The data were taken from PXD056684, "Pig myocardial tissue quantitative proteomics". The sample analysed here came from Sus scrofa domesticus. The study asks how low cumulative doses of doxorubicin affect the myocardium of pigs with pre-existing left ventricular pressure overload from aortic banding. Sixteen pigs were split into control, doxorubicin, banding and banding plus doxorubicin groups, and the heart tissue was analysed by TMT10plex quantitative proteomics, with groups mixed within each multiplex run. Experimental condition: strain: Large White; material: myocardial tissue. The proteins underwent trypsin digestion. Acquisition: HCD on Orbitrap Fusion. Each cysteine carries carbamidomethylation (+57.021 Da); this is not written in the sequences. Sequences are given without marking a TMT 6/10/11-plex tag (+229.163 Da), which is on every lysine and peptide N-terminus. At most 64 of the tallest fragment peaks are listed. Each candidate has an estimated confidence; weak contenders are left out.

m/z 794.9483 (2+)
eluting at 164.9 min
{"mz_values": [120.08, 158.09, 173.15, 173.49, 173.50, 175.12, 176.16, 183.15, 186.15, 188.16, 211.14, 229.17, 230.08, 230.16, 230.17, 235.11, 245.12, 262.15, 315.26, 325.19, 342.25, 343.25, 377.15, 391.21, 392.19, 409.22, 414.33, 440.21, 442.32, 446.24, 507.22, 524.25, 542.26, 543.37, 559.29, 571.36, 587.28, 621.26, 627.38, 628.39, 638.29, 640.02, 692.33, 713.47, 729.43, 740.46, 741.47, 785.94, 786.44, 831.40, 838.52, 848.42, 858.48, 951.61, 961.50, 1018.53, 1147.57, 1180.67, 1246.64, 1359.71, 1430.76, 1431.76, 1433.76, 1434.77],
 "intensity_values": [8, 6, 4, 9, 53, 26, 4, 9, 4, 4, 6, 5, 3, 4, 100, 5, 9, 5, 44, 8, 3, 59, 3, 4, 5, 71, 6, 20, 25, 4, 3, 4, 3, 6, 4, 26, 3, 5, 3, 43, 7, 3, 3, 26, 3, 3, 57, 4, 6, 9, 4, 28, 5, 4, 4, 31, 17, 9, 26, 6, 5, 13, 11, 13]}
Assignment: IVEGLPINDFSR 99%
Chemical formula: C69[13C]4H118N17[15N]O21 | Monoisotopic mass: 1587.8823 Da | Share of listed intensity explained: 82% | Bonds covered: 11 of 11 | Precursor neutral mass: 1587.882 Da
Ions assigned:
120.08  immonium F
158.09  y1-17
175.12  y1
183.15  internal LP-28
211.14  internal LP
230.08  internal ND
230.17  cleaved tag
235.11  internal FS
245.12  y2-17
262.15  y2
315.26  a1
325.19  internal PIN
343.25  b1
377.15  internal NDF
391.21  y3-18
392.19  y3-17
409.22  y3
414.33  a2
440.21  internal PIND
442.32  b2
507.22  y4-17
524.25  y4
543.37  a3
571.36  b3
587.28  internal PINDF
621.26  y5-17
628.39  b4
638.29  y5
713.47  a5
741.47  b5
785.94  prec-18^2+
786.44  prec-17^2+
831.40  y7-17
838.52  b6
848.42  y7
951.61  b7
961.50  y8
1018.53  y9
1147.57  y10
1180.67  b9
1246.64  y11